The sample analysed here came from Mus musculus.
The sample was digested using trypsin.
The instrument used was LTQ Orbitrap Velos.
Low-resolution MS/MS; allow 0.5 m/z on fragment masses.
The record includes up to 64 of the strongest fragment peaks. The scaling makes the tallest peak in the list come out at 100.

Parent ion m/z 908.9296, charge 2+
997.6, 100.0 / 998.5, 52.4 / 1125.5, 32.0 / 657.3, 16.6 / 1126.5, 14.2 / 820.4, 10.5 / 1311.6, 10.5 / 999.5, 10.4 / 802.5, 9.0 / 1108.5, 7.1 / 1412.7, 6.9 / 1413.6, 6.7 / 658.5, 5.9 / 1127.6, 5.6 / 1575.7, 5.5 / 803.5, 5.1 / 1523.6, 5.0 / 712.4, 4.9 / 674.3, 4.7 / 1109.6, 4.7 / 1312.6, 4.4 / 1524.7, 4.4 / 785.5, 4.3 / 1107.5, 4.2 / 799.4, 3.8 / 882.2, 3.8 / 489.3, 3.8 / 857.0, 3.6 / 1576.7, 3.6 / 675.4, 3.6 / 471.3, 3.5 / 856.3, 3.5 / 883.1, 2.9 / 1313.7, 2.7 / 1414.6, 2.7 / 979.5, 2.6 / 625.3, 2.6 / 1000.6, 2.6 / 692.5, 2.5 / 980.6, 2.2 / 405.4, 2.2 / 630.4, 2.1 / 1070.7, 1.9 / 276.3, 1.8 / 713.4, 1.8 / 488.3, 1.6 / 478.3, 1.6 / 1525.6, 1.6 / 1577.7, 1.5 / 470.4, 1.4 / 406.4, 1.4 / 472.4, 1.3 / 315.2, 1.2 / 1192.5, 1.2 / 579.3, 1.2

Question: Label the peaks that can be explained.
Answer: 276.3 (y2); 625.3 (y5); 712.4 (y6); 799.4 (y7); 997.6 (y9); 1125.5 (y10); 1311.6 (y11); 1412.7 (y12); 1575.7 (y13); 405.4 (b3); 692.5 (b5); 820.4 (b6); 1192.5 (b10); 979.5 (y9-H2O); 1107.5 (y10-H2O); 1108.5 (y10-NH3); 488.3 (b4-H2O); 489.3 (b4-NH3); 674.3 (b5-H2O); 802.5 (b6-H2O); 1523.6 (b13-H2O); 713.4 (y6 isotope); 998.5 (y9 isotope); 1109.6 (y10-NH3 isotope); 1126.5 (y10 isotope); 1312.6 (y11 isotope); 1413.6 (y12 isotope); 1576.7 (y13 isotope)

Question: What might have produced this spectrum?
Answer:
  QLYTWQPTSSFSDTR, almost certain, 99%

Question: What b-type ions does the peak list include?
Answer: b3, b5, b6 and b10.

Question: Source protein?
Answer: Spermidine/spermine N(1)-acetyltransferase-like protein 1 (Satl1, Q9D5N8), residues 444 to 458.

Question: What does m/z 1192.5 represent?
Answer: mz=1192.5; ion=b10; description=the first 10 residues (QLYTWQPTSS), charge 1+

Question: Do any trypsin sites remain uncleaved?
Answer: Missed sites: 0.